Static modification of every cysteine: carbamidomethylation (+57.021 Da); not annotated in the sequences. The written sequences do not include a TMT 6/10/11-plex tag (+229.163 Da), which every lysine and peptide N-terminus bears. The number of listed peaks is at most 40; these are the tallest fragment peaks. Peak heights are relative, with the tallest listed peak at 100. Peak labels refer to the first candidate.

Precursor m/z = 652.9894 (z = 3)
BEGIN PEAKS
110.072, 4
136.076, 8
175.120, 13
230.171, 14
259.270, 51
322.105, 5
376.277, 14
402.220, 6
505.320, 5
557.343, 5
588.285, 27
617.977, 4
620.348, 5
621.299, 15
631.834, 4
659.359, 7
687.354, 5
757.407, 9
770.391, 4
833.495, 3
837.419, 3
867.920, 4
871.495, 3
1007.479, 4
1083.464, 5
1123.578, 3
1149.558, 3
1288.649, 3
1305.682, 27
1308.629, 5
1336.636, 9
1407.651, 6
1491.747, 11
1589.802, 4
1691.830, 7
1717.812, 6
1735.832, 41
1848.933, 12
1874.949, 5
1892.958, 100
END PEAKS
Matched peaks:
y1: 175.120
whole tag: 230.171
b2: 402.220
y5: 557.343
b4: 588.285
a5: 659.359
b5: 687.354
b6-CH4SO: 770.391
y10-NH3: 1007.479
y11: 1123.578
y13-CH4SO: 1305.682
y15-CH4SO: 1491.747
Best match: GDADVM(ox)VTGGTEAPLTR with a sodium ion in place of a proton (+21.982 Da) (unlocalised) (prob. 40%)
Observed mass: 1955.946 Da

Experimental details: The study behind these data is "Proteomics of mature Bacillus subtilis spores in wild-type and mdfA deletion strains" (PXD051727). In terms of species, the sample is from Bacillus subtilis PY79. The sample: strain: PY79; material: mature spores; extract: high pH reversed-phase peptide fraction; fraction: 1. The enzyme used for digestion was trypsin. Note that the instrument was Orbitrap Fusion.